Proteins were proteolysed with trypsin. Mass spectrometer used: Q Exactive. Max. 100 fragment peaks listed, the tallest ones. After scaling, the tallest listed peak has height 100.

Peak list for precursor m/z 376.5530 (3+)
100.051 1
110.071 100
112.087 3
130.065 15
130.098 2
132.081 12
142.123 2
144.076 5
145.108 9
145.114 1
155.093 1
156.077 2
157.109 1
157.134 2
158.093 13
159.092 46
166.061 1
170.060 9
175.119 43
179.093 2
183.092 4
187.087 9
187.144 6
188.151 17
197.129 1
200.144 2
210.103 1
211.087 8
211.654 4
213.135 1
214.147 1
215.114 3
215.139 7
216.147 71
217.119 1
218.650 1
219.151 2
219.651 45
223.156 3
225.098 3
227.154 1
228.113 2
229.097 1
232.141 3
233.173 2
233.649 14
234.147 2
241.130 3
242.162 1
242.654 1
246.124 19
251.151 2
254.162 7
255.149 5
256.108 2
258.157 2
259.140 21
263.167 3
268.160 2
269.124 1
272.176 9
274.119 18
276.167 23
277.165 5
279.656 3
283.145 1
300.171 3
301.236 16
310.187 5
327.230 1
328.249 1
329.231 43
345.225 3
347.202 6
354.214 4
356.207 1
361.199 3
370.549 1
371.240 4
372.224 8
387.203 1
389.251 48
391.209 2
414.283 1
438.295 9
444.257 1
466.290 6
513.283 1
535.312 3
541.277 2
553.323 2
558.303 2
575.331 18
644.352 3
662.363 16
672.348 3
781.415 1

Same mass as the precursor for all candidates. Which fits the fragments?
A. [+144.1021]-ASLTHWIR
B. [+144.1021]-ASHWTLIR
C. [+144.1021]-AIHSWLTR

Candidate C: [+144.1021]-AIHSWLTR. The b and y ion matches total 2 for A, 2 for B and 11 for C.

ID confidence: high, 99%
Fragment matches:
y1	175.12
y2	276.17
y3	389.25
y4	575.33
y5	662.36
b1	216.15
b2	329.23
b3	466.29
b3^2	233.65
b4	553.32
b4^2	277.17
y1-H2O	157.11
y1-NH3	158.09
y2-H2O	258.16
y2-NH3	259.14
y3-H2O	371.24
y3-NH3	372.22
y4-NH3	558.30
y4-NH3^2	279.66
y5-H2O	644.35
y6-H2O	781.42
y6-H2O^2	391.21
b4-H2O	535.31
b4-H2O^2	268.16
b5-H2O^2	361.20
a1	188.15
a2	301.24
a3	438.30
p-H2O^3	370.55
int LT-CO	187.14
int LT-H2O	197.13
int LT	215.14
int IH-CO	223.16
int HS	225.10
int SW-CO	246.12
int IH	251.15
int SW-H2O	256.11
int WL-CO	272.18
int SW	274.12
int WL	300.17
int SWL	387.20
imm(H)	110.07
imm(R-NH3)	112.09
imm(W)	159.09
whole tag	145.11